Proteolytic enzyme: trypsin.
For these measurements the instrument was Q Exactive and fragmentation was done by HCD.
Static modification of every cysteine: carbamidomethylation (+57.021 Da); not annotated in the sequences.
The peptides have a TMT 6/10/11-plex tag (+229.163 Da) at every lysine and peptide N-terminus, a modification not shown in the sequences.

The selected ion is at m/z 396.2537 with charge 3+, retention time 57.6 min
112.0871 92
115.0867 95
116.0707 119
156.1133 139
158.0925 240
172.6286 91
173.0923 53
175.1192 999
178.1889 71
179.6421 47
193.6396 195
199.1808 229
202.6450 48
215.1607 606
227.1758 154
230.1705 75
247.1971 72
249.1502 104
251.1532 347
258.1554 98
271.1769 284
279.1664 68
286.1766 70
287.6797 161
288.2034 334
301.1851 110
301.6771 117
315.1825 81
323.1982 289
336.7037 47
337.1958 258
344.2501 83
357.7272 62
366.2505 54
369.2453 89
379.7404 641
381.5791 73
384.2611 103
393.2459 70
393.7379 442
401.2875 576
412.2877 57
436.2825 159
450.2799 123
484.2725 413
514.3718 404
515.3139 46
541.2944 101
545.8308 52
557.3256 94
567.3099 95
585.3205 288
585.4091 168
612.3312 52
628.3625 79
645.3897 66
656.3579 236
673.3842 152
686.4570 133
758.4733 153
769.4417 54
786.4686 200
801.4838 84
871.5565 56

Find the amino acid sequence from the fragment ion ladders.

The uncharged mass of the precursor at m/z 396.2537 (3+) is 1185.739 Da.

y series from the C-terminal end, starting value H2O + H+ (19.018):
y1 175.1192: +156.1014 = R
y2 288.2034: +113.0842 = L/I
y3 401.2875: +113.0841 = L/I
y4 514.3718: +113.0843 = L/I
y5 585.4091: +71.0373 = A
y6 686.4570: +101.0479 = T
y7 801.4838: +115.0268 = D
The whole peptide (MH+) lies 385.26 above the last y ion, matching R with the terminal +229.16

The b series goes from the N-terminus, and its starting value is a proton (1.007):
b 673.3842: +672.3769 = an unresolved gap
b 786.4686: +113.0844 = L/I
The whole peptide (MH+ - H2O) lies 382.27 above the last b ion, matching an unresolved gap

The matched sequence, RDTALLLR, has a theoretical mass of 1185.740 Da. The masses do not tell L from I, so that choice is not read from the ladders.

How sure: confident
Identified fragments:
112.0871 imm(R-NH3)
158.0925 y1-NH3+
173.0923 TA internal
175.1192 y1+
193.6396 b1++
199.1808 LL-CO internal
227.1758 LL internal
230.1705 cleaved tag
251.1532 b2++
271.1769 y2-NH3+
286.1766 TAL internal
288.2034 y2+
301.6771 b3++
337.1958 b4++
384.2611 y3-NH3+
393.7379 b5++
401.2875 y3+
450.2799 b6++
484.2725 b2-NH3+
514.3718 y4+
585.3205 b3-NH3+
585.4091 y5+
645.3897 a4+
656.3579 b4-NH3+
673.3842 b4+
686.4570 y6+
758.4733 a5+
769.4417 b5-NH3+
786.4686 b5+
801.4838 y7+